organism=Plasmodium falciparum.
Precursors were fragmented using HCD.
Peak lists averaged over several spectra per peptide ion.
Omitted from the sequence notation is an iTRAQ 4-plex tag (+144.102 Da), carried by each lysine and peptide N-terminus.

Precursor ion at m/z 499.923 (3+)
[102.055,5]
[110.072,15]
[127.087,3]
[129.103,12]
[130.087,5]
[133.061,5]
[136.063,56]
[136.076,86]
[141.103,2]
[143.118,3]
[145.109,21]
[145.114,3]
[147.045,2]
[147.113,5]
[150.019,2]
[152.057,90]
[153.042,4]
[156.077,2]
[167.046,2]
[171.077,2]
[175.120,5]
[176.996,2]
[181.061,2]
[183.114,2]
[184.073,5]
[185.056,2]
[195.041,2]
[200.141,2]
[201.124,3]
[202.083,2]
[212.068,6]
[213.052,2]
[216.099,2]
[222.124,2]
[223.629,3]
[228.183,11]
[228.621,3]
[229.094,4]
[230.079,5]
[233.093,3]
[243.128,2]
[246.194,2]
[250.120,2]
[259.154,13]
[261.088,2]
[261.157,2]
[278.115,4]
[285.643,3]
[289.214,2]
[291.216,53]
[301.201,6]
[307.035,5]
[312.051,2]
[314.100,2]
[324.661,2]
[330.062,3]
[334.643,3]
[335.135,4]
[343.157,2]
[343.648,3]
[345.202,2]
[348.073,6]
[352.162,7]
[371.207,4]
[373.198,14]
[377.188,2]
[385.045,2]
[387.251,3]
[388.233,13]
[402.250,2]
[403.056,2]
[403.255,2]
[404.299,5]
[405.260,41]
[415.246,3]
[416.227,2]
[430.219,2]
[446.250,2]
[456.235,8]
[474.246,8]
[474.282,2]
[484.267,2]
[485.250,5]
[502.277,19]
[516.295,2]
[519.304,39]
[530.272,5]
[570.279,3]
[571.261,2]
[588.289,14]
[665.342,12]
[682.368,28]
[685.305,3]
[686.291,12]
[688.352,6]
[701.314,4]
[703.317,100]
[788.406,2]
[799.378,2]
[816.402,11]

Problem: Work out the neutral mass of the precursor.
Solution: Applying (m/z − 1.00728) × 3 yields 1496.747 Da.

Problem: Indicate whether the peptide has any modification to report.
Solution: No, nothing to report.

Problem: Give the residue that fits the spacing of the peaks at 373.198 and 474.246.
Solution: A difference of 101.048 is observed; it matches threonine (T), residue mass 101.048.

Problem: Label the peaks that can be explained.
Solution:
| m/z | ion |
|---|---|
| 136.076 | immonium Y |
| 145.109 | intact tag |
| 202.083 | ND-CO internal |
| 216.099 | NT internal |
| 229.094 | NN internal |
| 230.079 | ND internal |
| 250.120 | YN-CO internal |
| 259.154 | b1 |
| 278.115 | YN internal |
| 291.216 | y1 |
| 343.157 | NDI internal |
| 345.202 | a2 |
| 373.198 | b2 |
| 387.251 | y2-H2O |
| 388.233 | y2-NH3 |
| 405.260 | y2 |
| 446.250 | a3 |
| 456.235 | b3-H2O |
| 474.246 | b3 |
| 502.277 | y3-NH3 |
| 519.304 | y3 |
| 570.279 | b4-H2O |
| 571.261 | b4-NH3 |
| 588.289 | b4 |
| 665.342 | y4-NH3 |
| 682.368 | y4 |
| 685.305 | b5-H2O |
| 686.291 | b5-NH3 |
| 703.317 | b5 |
| 788.406 | a6 |
| 799.378 | b6-NH3 |
| 816.402 | b6 |

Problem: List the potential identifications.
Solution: NNTNDIYNNK (high)

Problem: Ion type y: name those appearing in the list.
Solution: y1, y2, y3 and y4.

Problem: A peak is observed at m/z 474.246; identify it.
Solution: m/z 474.246 is labelled b3, which refers to the first 3 residues (NNT), charge 1+.

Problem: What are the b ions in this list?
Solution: b1, b2, b3, b4, b5 and b6.